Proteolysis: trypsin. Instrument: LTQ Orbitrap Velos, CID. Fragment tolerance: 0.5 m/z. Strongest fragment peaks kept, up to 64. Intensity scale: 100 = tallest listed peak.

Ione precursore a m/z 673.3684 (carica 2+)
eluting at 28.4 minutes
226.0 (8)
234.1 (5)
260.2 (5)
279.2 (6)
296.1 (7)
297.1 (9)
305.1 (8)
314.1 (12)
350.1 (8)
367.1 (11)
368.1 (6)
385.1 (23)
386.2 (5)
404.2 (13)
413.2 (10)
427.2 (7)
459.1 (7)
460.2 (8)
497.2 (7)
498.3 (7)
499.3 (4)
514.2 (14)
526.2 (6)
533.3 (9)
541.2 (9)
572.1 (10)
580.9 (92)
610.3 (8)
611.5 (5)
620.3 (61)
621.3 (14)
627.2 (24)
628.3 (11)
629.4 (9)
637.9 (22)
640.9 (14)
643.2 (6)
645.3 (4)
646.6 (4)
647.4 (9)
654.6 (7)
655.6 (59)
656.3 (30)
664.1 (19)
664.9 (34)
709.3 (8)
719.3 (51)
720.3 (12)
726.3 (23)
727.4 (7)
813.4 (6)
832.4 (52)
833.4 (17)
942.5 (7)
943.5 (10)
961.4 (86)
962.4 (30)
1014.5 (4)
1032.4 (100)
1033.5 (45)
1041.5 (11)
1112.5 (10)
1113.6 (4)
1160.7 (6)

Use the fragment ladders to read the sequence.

A precursor at m/z 673.3684 with charge 2+ means a neutral mass of 1344.722 Da.

The y ladder begins at 19.018 (water plus a proton) and is read from the C-terminus:
y2 234.1: +215.1 = possibly K/Q + S, or N + T (order not shown)
y3 305.1: +71.0 = A
y4 404.2: +99.1 = V
y5 533.3: +129.1 = E
y6 620.3: +87.0 = S
y7 719.3: +99.0 = V
y8 832.4: +113.1 = L/I
y9 961.4: +129.0 = E
y10 1032.4: +71.0 = A
y11 1160.7: +128.3 = K/Q
Whole peptide (MH+) minus the last y ion: 185.0 = possibly A + N, or G + K/Q (order not shown)

With a proton (1.007) as the starting point, the b ladder from the N-terminus reads:
b(n) 314.1: +313.1 = an open gap
b(n) 385.1: +71.0 = A
b(n) 514.2: +129.1 = E
b(n) 627.2: +113.0 = L/I
b(n) 726.3: +99.1 = V
b(n) 813.4: +87.1 = S
b(n) 942.5: +129.1 = E
b(n) 1041.5: +99.0 = V
b(n) 1112.5: +71.0 = A
Whole peptide (MH+, less water) minus the last b ion: 215.2 = possibly K/Q + S, or N + T (order not shown)

That gives [gap 185.0](K/Q)AELVSEVA[gap 215.1]; these steps do not settle the rest. L is written for L/I.

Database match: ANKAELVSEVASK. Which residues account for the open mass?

185.0: AN, 185.080 by calculation
215.1: SK, 215.127 by calculation
Total: 1344.725 Da calculated, 1344.722 Da from the precursor.

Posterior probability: 0.99
Assigned peaks:
mz,ion
234.1,y2
305.1,y3
404.2,y4
533.3,y5
620.3,y6
719.3,y7
832.4,y8
961.4,y9
1032.4,y10
1160.7,y11
580.9,y11²⁺
637.9,y12²⁺
314.1,b3
385.1,b4
514.2,b5
627.2,b6
726.3,b7
813.4,b8
942.5,b9
1041.5,b10
1112.5,b11
943.5,y9-H2O
1014.5,y10-H2O
296.1,b3-H2O
297.1,b3-NH3
367.1,b4-H2O
497.2,b5-NH3
610.3,b6-NH3
709.3,b7-NH3
664.1,p-H2O²⁺
621.3,y6+i
628.3,b6+i
720.3,y7+i
727.4,b7+i
833.4,y8+i
962.4,y9+i
1033.5,y10+i
1113.6,b11+i